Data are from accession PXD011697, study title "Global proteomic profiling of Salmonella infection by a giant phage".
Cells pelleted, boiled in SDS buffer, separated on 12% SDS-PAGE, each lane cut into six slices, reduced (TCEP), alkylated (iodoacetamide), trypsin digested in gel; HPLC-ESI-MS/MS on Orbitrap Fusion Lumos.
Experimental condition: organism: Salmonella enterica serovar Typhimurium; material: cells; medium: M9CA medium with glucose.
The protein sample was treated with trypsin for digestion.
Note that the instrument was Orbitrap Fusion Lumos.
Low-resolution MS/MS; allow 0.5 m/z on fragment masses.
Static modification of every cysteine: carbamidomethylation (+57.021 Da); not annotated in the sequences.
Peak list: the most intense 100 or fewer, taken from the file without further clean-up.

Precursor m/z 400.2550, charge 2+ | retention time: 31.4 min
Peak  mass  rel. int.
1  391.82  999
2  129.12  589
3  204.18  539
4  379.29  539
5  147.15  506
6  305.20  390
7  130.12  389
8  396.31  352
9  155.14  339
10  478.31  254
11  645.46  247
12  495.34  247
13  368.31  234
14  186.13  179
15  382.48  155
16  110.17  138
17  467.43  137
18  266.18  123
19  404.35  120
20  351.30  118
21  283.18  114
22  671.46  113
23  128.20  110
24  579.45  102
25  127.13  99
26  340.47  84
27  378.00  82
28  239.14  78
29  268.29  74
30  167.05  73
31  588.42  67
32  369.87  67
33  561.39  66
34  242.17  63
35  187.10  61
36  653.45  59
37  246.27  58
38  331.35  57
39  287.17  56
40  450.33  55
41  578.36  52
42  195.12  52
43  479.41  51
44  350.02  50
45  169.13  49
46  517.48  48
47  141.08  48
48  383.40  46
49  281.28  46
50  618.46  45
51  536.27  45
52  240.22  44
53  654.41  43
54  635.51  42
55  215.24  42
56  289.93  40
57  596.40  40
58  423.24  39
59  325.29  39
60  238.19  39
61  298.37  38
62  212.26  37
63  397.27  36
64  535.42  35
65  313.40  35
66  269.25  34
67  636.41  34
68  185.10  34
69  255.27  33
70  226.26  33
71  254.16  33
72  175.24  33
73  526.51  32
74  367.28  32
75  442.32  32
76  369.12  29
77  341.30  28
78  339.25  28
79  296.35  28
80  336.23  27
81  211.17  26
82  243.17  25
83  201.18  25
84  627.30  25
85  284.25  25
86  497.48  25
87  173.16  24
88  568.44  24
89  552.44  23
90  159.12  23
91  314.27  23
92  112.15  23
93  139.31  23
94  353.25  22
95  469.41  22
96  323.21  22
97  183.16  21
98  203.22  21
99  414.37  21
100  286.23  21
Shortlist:
1) [+26.0157]-KGAIVTGK (0.90)
Modifications: an acetaldehyde adduct on the N-terminus
Intensity explained: 54%
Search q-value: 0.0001
Fragment ions: 147.15 -> y1 +K, 204.18 -> y2 +G, 305.20 -> y3 +T, 404.35 -> y4 +V, 588.42 -> y6 +AI, 645.46 -> y7 +G, 155.14 -> b1 +[+26.0157]-K, 212.26 -> b2 +G, 283.18 -> b3 +A, 396.31 -> b4 +I, 495.34 -> b5 +V, 596.40 -> b6 +T, 653.45 -> b7 +G, 129.12 -> y1-H2O, 186.13 -> y2-H2O, 287.17 -> y3-H2O, 195.12 -> b2-NH3, 266.18 -> b3-NH3, 379.29 -> b4-NH3, 478.31 -> b5-NH3, 578.36 -> b6-H2O, 579.45 -> b6-NH3, 127.13 -> a1, 255.27 -> a3, 368.31 -> a4, 397.27 -> b4 iso1, 479.41 -> b5-NH3 iso1